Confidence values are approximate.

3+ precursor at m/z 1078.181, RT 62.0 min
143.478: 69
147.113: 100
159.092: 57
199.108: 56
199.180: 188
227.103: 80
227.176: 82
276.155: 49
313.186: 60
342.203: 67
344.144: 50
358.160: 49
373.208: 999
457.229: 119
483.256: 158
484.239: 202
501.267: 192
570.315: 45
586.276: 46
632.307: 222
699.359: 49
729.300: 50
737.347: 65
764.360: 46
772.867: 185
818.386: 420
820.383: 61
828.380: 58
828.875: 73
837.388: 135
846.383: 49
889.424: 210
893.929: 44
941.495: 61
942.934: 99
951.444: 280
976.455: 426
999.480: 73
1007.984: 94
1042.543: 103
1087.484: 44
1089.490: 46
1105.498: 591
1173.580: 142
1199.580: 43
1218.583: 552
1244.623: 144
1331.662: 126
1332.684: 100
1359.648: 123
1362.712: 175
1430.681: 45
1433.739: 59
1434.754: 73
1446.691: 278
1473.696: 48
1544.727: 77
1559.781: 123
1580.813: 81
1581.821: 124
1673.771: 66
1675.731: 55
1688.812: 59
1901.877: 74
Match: IIDDLENKTMADNAELDIIESAWMQPEK (99%)
Intensity explained: 88%; Protein's organism: Caenorhabditis elegans; Precursor neutral mass: 3231.521 Da; Residues whose order the peaks leave open: N7-K8
Identified fragments: y3+ (373.208); y9+ (1105.498); y10+ (1218.583); y8+ (976.455); y6+ (818.386); b17++ (951.444); y12+ (1446.691); y5+ (632.307); y7+ (889.424); y4-NH3+ (484.239); y4+ (501.267); a2+ (199.180); b14++ (772.867); y4-H2O+ (483.256); b11+ (1244.623); b10+ (1173.580); b15++ (837.388); y11+ (1331.662); b12+ (1359.648); y13+ (1559.781); b4+ (457.229); b9+ (1042.543); y1+ (147.113); b17-NH3++ (942.934); b18++ (1007.984); b2+ (227.176); PE internal (227.103); b14+ (1544.727); b17+ (1901.877); b15-NH3++ (828.875); b18-NH3++ (999.480); b3+ (342.203); b15+ (1673.771); b13++ (737.347); b8+ (941.495); y14+ (1688.812); b15-H2O++ (828.380); immonium W (159.092); PE-CO internal (199.108); IDD internal (344.144); DLE internal (358.160); b6+ (699.359); y2+ (276.155); b13+ (1473.696); b14-NH3++ (764.360); b25++ (1430.681); b5+ (570.315); y9-H2O+ (1087.484); b16++ (893.929); b22-NH3++ (1199.580)

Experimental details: The biological material was derived from Caenorhabditis elegans. Recorded for this sample: treatment: BS3 cross-linking; dose: 0.5 mM BS3; extract: in-gel trypsin digest of cross-linked bands. The protease here was trypsin. Run on Orbitrap Ascend.